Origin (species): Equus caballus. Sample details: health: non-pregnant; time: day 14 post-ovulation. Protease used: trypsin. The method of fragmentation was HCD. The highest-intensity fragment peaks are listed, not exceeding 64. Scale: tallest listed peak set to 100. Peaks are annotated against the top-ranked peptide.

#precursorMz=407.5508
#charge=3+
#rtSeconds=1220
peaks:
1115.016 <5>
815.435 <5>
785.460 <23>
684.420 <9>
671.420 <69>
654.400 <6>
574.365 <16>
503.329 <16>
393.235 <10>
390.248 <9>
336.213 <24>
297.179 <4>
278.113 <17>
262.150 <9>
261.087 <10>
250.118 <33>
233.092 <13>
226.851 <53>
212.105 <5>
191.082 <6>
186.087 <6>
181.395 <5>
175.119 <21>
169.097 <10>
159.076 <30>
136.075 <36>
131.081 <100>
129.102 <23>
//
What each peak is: 175.12 -> y1, 262.15 -> y2, 390.25 -> y3, 503.33 -> y4, 574.37 -> y5, 671.42 -> y6, 336.21 -> y6^2+, 785.46 -> y7, 393.24 -> y7^2+, 159.08 -> b2, 654.40 -> y6-NH3, 131.08 -> a2, 169.10 -> int(PA), 186.09 -> int(AN), 250.12 -> int(NY-CO), 278.11 -> int(NY), 136.08 -> imm(Y)
Sequences that fit:
- SANYNPALKSR - 99%
Molecular formula: C52H85N17O17; Share of listed intensity explained: 76%; Backbone bonds with an ion: 8 of 10; Measured neutral mass: 1219.631 Da; Specificity: one end was not made by the enzyme